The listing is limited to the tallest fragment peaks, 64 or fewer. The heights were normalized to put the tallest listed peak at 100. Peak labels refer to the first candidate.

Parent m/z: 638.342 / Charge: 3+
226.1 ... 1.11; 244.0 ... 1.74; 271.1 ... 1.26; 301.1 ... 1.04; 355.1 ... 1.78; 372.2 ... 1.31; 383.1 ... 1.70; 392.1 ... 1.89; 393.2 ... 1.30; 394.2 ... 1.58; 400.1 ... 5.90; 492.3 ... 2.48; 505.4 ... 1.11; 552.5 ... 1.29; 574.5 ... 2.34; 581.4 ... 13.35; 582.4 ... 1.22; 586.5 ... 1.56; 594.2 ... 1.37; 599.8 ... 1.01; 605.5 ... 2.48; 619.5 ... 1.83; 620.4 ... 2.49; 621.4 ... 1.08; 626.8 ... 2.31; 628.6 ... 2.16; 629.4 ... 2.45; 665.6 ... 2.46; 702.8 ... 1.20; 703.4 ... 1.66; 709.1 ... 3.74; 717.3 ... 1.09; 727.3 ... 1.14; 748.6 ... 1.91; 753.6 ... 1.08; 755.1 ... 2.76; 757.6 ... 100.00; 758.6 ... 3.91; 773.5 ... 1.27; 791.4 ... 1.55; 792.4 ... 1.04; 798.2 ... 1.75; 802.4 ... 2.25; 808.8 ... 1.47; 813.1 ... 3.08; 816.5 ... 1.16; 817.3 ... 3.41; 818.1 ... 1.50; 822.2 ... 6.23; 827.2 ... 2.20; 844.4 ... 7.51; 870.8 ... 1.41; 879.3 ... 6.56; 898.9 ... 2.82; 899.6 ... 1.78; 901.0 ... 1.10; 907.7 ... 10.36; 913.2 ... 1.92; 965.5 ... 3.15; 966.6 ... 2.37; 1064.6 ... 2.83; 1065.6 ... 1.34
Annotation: 492.3 y4 | 665.6 y12++ | 709.1 y13++ +S | 757.6 y14++ +P | 822.2 y15++ +E | 879.3 y16++ +N | 907.7 y17++ +G | 400.1 b4 | 813.1 y15-H2O++
Interpretation: VGNEPSPELAKDAIAFVR
Conf.: 99%
Could also be: none
Mods: none
Chemical formula: C85H137N23O27
Share of listed intensity explained: 56%
Bond coverage: 7 of 17
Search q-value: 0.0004
Measured neutral mass: 1912.004 Da
Order taken from the database: P7-I14, A15-R18

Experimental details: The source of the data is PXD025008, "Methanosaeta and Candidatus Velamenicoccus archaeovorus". The sample: run type: fraction series; organism: Methanosaeta and Candidatus Velamenicoccus archaeovorus (enrichment culture); material: cells; medium: methanogenic medium with limonene as carbon source; fraction: gel slice 10. Enzyme: trypsin. Instrument: LTQ Orbitrap Velos (fragmentation by CID). Fragment m/z values are accurate only to about 0.5.